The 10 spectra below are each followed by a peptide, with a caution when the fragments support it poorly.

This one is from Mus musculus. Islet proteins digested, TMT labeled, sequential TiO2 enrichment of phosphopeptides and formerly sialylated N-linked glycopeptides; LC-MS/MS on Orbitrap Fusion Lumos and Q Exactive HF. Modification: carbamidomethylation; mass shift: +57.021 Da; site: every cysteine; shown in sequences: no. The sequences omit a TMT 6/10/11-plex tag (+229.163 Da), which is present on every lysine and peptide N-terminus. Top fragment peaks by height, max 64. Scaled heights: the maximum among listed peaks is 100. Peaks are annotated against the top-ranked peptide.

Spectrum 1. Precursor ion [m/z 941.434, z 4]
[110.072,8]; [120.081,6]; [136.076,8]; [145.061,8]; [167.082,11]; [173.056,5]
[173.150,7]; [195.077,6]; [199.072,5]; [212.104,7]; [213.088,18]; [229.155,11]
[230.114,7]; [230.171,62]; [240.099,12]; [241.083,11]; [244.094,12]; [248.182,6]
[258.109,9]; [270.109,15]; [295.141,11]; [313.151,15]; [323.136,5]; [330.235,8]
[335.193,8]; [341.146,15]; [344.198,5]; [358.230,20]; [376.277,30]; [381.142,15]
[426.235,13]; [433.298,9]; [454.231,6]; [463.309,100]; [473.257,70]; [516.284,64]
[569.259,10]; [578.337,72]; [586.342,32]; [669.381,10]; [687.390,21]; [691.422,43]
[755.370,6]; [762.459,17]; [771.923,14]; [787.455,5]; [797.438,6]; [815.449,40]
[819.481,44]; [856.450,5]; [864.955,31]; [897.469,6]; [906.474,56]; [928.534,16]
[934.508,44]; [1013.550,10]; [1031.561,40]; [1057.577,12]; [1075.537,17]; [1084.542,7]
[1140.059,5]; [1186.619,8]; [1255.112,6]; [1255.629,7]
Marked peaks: none made
Best candidate: no reliable match

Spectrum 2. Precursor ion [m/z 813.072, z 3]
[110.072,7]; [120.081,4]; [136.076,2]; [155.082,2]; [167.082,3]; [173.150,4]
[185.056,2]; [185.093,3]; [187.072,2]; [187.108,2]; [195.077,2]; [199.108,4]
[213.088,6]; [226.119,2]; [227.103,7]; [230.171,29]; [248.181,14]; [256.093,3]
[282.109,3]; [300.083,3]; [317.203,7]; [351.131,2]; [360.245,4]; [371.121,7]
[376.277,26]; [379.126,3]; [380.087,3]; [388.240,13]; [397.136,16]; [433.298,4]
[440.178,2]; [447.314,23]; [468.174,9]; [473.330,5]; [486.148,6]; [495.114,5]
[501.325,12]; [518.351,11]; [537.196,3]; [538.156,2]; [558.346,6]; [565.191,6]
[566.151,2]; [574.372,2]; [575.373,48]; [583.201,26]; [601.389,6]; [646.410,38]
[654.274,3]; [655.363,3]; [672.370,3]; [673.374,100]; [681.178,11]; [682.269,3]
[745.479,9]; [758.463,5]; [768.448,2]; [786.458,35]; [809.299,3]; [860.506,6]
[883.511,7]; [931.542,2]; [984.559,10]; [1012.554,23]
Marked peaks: y1 +K at 376.277 | y2 +A at 447.314 | y3 +A at 518.351 | y4 +G at 575.373 | y5 +A at 646.410 | y6 +V at 745.479 | y7 +D at 860.506 | y8 +A at 931.542 | b1 +S at 317.203 | b2 +A at 388.240 | b3 +L at 501.325 | b4 +G at 558.346 | b5 +D at 673.374 | b6 +L at 786.458 | b7 +P at 883.511 | b8 +E at 1012.554 | b5-H2O at 655.363 | b6-H2O at 768.448 | a2 at 360.245 | a3 at 473.330 | a6 at 758.463 | a8 at 984.559 | int. PD-CO at 185.093 | int. DA at 187.072 | int. PE-CO at 199.108 | int. PD at 213.088 | int. PE at 227.103 | int. PDS[+79.9663] at 380.087 | int. PDS[+79.9663]D at 495.114 | int. PDS[+79.9663]DA at 566.151 | int. PDS[+79.9663]DAD at 681.178 | intact tag at 230.171
Best candidate: SALGDLPEPDS[+79.9663]DADVAGAAK [99%]
Protein match: Protein FAM234B (Fam234b, Q8BYI8); Organism: Mus musculus

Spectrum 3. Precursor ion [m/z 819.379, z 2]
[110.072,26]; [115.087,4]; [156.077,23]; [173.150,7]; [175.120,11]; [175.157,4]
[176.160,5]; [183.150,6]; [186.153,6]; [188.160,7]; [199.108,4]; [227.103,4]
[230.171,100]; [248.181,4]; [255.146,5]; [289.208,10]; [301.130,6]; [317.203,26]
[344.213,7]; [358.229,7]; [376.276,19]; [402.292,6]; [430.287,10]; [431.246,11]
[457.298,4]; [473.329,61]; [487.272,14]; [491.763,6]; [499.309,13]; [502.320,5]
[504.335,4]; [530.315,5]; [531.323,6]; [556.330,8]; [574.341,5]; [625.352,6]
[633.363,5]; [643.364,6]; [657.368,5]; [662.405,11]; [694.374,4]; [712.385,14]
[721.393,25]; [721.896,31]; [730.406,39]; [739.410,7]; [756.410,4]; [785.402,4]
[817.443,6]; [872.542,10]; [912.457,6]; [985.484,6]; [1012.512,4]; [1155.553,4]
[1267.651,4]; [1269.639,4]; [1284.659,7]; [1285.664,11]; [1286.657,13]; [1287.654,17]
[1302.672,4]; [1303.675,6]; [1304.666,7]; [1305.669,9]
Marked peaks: y1 +K at 376.276 | y2 +P at 473.329 | y3 +C at 633.363 | y4 +P at 730.406 | b1 +S at 317.203 | b2 +L at 430.287 | b3-H3PO4 at 499.309 | b4-H3PO4 at 556.330 | b5-H3PO4 at 643.364 | a1 at 289.208 | a2 at 402.292 | intact tag at 230.171
Best candidate: SLS[+79.9663]GSS[+79.9663]PCPK [45%] / SLSGS[+79.9663]S[+79.9663]PCPK [40%] / SLS[+79.9663]GS[+79.9663]SPCPK [10%]
Positional isomers that this scan does not fully resolve.
Protein match: Serine/arginine repetitive matrix protein 2 (Srrm2, Q8BTI8); Organism: Mus musculus

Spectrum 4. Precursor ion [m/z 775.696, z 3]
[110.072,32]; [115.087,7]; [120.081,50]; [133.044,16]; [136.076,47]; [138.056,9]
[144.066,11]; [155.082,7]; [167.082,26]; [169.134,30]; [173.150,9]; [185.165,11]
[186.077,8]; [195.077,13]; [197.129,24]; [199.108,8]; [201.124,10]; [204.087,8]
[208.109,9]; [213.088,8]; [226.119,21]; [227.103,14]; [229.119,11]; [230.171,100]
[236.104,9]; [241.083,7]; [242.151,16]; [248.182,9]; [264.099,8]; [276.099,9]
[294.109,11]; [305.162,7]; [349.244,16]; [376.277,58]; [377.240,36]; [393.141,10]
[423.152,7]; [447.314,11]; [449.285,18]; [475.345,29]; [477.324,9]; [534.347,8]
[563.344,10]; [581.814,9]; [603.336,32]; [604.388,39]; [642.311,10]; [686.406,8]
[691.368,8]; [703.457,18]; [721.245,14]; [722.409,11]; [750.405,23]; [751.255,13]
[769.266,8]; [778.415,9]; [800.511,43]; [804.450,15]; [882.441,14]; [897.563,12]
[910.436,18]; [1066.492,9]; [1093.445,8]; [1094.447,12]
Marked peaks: y1 +K at 376.277 | y2 +V at 475.345 | y3 +E at 604.388 | y4 +V at 703.457 | y5 +P at 800.511 | y6 +P at 897.563 | y6(2+) at 449.285 | b1 +F at 377.240 | b3 +PE at 603.336 | b4 +F at 750.405 | b5 +C at 910.436 | b7-H3PO4 at 1066.492 | a1 at 349.244 | a4 at 722.409 | a5 at 882.441 | F immonium at 120.081 | C(cam) immonium at 133.044 | intact tag at 230.171
Best candidate: FPEFCSS[+79.9663]PS[+79.9663]PPVEVK [75%] / FPEFCS[+79.9663]SPS[+79.9663]PPVEVK [20%] / FPEFCS[+79.9663]S[+79.9663]PSPPVEVK [5%]
Positional isomers that this scan does not fully resolve.
Protein match: Integrator complex subunit 3 (Ints3, Q7TPD0); Organism: Mus musculus

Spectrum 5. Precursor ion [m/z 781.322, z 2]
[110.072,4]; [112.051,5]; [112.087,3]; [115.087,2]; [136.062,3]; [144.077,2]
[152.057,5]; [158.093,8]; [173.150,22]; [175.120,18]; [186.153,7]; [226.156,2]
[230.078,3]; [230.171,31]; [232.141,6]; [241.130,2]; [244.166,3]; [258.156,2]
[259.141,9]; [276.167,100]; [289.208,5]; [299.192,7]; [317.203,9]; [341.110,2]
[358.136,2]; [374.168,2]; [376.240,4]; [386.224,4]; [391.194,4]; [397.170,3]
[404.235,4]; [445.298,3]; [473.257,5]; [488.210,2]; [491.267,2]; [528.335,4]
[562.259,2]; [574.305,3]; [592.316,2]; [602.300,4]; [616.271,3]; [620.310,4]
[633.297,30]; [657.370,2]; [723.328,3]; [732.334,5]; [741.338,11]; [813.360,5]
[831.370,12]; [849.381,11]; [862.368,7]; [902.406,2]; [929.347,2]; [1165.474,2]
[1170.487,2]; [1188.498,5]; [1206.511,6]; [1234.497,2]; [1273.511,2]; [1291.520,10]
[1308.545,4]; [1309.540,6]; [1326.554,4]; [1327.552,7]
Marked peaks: y1 +R at 175.120 | y2 +T at 276.167 | y3 +D at 391.194 | y5 +GN at 562.259 | y6 +A at 633.297 | y9 +GGD at 862.368 | b1 +S at 317.203 | b2 +S at 404.235 | b7 at 929.347 | y1-NH3 at 158.093 | y2-H2O at 258.156 | y2-NH3 at 259.141 | y3-NH3 at 374.168 | y4-NH3 at 488.210 | y6-NH3 at 616.271 | b2-H2O at 386.224 | b3-H3PO4 at 473.257 | b4-H3PO4 at 602.300 | b7-H3PO4 at 831.370 | b8-H3PO4 at 902.406 | b11-H3PO4 at 1188.498 | a1 at 289.208 | a2 at 376.240 | precursor-H3PO4(2+) at 732.334 | int. ND at 230.078 | int. DAGN at 358.136 | R-NH3 immonium at 112.087 | intact tag at 230.171
Best candidate: SSS[+79.9663]EGGDAGNDTR [65%] / S[+79.9663]SSEGGDAGNDTR [30%]
Positional isomers that this scan does not fully resolve.
Protein match: Hepatoma-derived growth factor-related protein 3 (Hdgfl3, Q9JMG7); Organism: Mus musculus

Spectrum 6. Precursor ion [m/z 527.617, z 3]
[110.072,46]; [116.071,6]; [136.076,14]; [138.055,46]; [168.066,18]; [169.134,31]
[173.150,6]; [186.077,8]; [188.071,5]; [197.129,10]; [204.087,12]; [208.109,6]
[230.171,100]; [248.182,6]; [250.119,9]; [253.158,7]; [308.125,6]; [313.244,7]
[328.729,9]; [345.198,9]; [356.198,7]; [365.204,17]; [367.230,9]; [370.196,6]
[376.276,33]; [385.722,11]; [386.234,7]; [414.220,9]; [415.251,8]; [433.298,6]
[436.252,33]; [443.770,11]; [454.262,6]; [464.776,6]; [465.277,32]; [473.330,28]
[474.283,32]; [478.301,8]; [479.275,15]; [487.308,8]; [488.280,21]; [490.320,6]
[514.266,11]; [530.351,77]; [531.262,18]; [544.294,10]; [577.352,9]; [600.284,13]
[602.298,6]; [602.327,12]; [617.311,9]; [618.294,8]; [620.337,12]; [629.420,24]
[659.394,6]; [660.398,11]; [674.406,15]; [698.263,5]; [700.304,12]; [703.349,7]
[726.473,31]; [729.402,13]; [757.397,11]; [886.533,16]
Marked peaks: y1 +K at 376.276 | y2 +P at 473.330 | y3 +G at 530.351 | y4 +V at 629.420 | y5 +P at 726.473 | b1 +H at 367.230 | b2-H3PO4 at 436.252 | b4-H3PO4 at 620.337 | b4-H2O at 700.304 | b5-H3PO4 at 757.397 | H immonium at 110.072 | intact tag at 230.171
Best candidate: HS[+79.9663]PSHPVGPK [65%] / HSPS[+79.9663]HPVGPK [30%]
Positional isomers that this scan does not fully resolve.
Protein match: Trinucleotide repeat-containing gene 6B protein (Tnrc6b, Q8BKI2); Organism: Mus musculus

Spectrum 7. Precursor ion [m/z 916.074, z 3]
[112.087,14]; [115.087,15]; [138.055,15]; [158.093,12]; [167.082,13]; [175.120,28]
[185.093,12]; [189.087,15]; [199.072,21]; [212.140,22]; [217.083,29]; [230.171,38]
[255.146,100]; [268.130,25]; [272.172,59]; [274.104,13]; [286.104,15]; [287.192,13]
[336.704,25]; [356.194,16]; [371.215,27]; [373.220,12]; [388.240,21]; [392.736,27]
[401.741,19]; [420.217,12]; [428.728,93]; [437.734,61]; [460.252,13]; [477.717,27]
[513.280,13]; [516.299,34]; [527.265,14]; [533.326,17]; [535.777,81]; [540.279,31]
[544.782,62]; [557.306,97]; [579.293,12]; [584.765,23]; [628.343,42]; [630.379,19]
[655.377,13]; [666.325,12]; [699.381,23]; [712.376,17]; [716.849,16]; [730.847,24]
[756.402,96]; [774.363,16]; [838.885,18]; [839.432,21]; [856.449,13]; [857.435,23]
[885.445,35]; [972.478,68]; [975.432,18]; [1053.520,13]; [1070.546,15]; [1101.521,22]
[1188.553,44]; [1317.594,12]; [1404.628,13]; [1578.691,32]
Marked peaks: y1 +R at 175.120 | y2 +P at 272.172 | y3 +T at 373.220 | y4 +S at 460.252 | y5 +P at 557.306 | y6 +A at 628.343 | y7 +A at 699.381 | y8 +G at 756.402 | y9 +E at 885.445 | y10 +S at 972.478 | y11 +E at 1101.521 | y12 +S at 1188.553 | y13 +E at 1317.594 | y14 +S at 1404.628 | y16 +SS at 1578.691 | b1 +G at 287.192 | b2 +T at 388.240 | b3 +Q at 516.299 | b4(2+) +R at 336.704 | b6(2+) +S[+79.9663]D at 477.717 | b8(2+) +VD at 584.765 | y1-NH3 at 158.093 | y2-NH3 at 255.146 | y3-NH3 at 356.194 | y5-NH3 at 540.279 | b4-NH3 at 655.377 | b5-H3PO4(2+) at 371.215 | b6-H3PO4 at 856.449 | b6-H3PO4(2+) at 428.728 | b8-H3PO4 at 1070.546 | b8-H3PO4(2+) at 535.777 | b9-H3PO4(2+) at 579.293 | b11-H3PO4(2+) at 666.325 | b12-H3PO4(2+) at 730.847 | b13-H3PO4(2+) at 774.363 | b14-H3PO4(2+) at 838.885 | b17-H3PO4(2+) at 975.432 | int. PS-H2O at 167.082 | int. PS at 185.093 | int. ST at 189.087 | int. SE-H2O at 199.072 | int. SE at 217.083 | int. SEG at 274.104 | R-NH3 immonium at 112.087 | intact tag at 230.171
Best candidate: GTQRS[+79.9663]DVDSSSESESEGAAPSTPR [99%]
Protein match: Treacle protein (Tcof1, O08784); Organism: Mus musculus

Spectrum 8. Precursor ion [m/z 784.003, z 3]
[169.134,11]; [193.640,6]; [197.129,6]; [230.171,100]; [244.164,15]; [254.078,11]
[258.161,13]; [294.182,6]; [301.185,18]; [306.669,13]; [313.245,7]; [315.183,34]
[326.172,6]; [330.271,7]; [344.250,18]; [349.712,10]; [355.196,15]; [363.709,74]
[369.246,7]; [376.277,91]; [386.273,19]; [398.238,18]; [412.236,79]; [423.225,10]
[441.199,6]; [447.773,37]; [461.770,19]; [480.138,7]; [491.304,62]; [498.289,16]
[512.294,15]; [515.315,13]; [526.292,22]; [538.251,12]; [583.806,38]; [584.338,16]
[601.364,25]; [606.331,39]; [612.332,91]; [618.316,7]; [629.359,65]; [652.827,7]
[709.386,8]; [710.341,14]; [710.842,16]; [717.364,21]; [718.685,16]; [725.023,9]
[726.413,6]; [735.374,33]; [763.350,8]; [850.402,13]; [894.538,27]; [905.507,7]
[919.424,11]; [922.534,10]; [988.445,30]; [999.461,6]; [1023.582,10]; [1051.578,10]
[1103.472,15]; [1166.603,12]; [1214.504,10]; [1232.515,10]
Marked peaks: y1 +K at 376.277 | y2 +D at 491.304 | y3 +D at 606.331 | y4 +E at 735.374 | y5 +D at 850.402 | b1 +R at 386.273 | b1(2+) at 193.640 | b2 +E at 515.315 | b2(2+) at 258.161 | b3 +N at 629.359 | b3(2+) at 315.183 | b4 +P at 726.413 | b4(2+) at 363.709 | b5(2+) +P at 412.236 | b6 +V at 922.534 | b6(2+) at 461.770 | b7 +E at 1051.578 | b7(2+) at 526.292 | b8 +D at 1166.603 | b8(2+) at 583.806 | y4-H2O at 717.364 | y6-H3PO4 at 919.424 | b2-NH3 at 498.289 | b3-NH3 at 612.332 | b3-NH3(2+) at 306.669 | b4-NH3 at 709.386 | b4-NH3(2+) at 355.196 | b6-NH3 at 905.507 | b9-H3PO4(2+) at 618.316 | a3 at 601.364 | a6 at 894.538 | a7 at 1023.582 | int. PV-CO at 169.134 | int. PV at 197.129 | int. PPV at 294.182 | int. PVE at 326.172 | int. PPVE at 423.225 | int. PVED at 441.199 | int. PPVED at 538.251 | intact tag at 230.171
Best candidate: RENPPVEDS[+79.9663]S[+79.9663]DEDDK [99%]
Protein match: Dolichyl-diphosphooligosaccharide--protein glycosyltransferase subunit STT3B (Stt3b, Q3TDQ1); Organism: Mus musculus

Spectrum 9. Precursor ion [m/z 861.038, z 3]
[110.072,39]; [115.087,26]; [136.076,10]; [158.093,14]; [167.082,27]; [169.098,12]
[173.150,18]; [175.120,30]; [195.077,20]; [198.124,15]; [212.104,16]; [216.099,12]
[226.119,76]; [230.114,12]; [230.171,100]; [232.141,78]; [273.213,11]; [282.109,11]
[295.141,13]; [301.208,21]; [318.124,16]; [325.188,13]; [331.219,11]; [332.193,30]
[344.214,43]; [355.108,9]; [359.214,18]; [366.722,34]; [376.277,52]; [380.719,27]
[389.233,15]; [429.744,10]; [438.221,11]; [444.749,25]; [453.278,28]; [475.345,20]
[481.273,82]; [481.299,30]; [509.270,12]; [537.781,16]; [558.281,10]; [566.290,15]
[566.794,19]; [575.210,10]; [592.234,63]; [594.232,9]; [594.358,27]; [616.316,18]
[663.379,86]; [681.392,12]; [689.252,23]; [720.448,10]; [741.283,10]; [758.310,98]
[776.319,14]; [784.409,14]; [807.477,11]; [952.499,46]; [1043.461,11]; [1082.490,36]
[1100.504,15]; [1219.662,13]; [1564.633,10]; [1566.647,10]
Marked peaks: y1 +R at 175.120 | y4 +PCC at 592.234 | b1 +N at 344.214 | b2 +H at 481.273 | b3 +L at 594.358 | y1-NH3 at 158.093 | y2-NH3 at 318.124 | y4-NH3 at 575.210 | y6-H3PO4 at 758.310 | y9-H3PO4 at 1082.490 | b4-H3PO4 at 663.379 | b4-H3PO4(2+) at 332.193 | b5-H3PO4(2+) at 380.719 | b6-H3PO4(2+) at 444.749 | b7-H3PO4(2+) at 509.270 | b8-H3PO4(2+) at 537.781 | b9-H3PO4(2+) at 566.290 | a2 at 453.278 | int. PQ-CO at 198.124 | int. GAT-H2O at 212.104 | int. PQ at 226.119 | int. GAT at 230.114 | int. PQV at 325.188 | H immonium at 110.072 | intact tag at 230.171 | b9-H3PO4(2+) isotope at 566.794
Best candidate: NHLS[+79.9663]PQEGGATPQVPS[+79.9663]PCCR [60%] / NHLS[+79.9663]PQEGGAT[+79.9663]PQVPSPCCR [40%]
Positional isomers that this scan does not fully resolve.
Protein match: Sentrin-specific protease 3 (Senp3, Q9EP97); Organism: Mus musculus

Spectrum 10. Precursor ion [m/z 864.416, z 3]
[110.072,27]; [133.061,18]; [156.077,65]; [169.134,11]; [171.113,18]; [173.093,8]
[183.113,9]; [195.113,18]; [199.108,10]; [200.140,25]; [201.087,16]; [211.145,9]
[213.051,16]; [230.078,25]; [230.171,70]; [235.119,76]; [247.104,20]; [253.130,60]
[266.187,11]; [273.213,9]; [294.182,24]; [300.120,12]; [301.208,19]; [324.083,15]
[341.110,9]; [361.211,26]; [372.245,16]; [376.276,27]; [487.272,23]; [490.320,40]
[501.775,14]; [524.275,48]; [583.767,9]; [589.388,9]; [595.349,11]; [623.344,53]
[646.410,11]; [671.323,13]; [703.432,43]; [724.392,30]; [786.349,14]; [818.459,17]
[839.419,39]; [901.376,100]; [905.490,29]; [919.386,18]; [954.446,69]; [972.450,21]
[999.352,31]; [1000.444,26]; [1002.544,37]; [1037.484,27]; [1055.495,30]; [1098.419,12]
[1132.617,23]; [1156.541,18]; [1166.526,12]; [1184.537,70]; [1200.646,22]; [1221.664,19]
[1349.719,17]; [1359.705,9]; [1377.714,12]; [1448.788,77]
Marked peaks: y1 +K at 376.276 | y2 +N at 490.320 | y3 +V at 589.388 | y4 +G at 646.410 | y5 +G at 703.432 | y6 +D at 818.459 | y7 +S at 905.490 | y8 +P at 1002.544 | y8(2+) at 501.775 | y10 +PT at 1200.646 | b1 +A at 301.208 | b2 +A at 372.245 | b3 +D at 487.272 | b7 at 999.352 | b8 +V at 1098.419 | b5-H3PO4 at 671.323 | b6-H3PO4 at 786.349 | b7-H3PO4 at 901.376 | b8-H3PO4 at 1000.444 | a1 at 273.213 | int. DGG at 230.078 | int. VPP at 294.182 | int. PSD at 300.120 | intact tag at 230.171
Best candidate: AADS[+79.9663]DDDVPPVPTPSDGGVNK [99%]
Protein match: Target of EGR1 protein 1 (Toe1, Q9D2E2); Organism: Mus musculus